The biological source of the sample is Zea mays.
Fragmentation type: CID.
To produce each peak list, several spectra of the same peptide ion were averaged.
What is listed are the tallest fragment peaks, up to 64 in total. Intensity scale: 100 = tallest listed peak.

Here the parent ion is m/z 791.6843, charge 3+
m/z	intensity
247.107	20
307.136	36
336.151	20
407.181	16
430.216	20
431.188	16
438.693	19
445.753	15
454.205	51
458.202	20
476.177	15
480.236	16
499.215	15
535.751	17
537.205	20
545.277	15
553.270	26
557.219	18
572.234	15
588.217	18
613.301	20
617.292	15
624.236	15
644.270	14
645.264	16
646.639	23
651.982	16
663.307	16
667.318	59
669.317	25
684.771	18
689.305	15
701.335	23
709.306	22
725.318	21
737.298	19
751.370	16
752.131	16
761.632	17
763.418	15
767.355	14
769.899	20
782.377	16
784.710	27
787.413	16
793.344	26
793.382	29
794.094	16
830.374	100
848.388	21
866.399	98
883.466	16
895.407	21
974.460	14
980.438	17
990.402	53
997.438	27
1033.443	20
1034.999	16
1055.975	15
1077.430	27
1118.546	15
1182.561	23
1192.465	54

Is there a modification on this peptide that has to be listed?
Yes. Modification list: carbamidomethylation on C5, carbamidomethylation on C13 and carbamidomethylation on C18.

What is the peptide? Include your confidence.
  LSQTC(+57.02)YLMALDSC(+57.02)YNVFC(+57.02)K | firm, 99%

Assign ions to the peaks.
307.136 [y2], 407.181 [y6-17^2], 430.216 [b4], 431.188 [int(MALD)], 454.205 [y3], 476.177 [int(LDSC(+57.02))], 537.205 [int(C(+57.02)YNV)], 553.270 [y4], 572.234 [b5-18], 588.217 [y9-17^2], 644.270 [y10-18^2], 667.318 [y5], 830.374 [y6], 848.388 [b7-18], 866.399 [b7], 980.438 [b8-17], 990.402 [y7], 997.438 [b8], 1077.430 [y8], 1192.465 [y9]

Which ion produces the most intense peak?
The peak at m/z 830.374 comes from y6, that is, the last 6 residues (YNVFCK), charge 1+.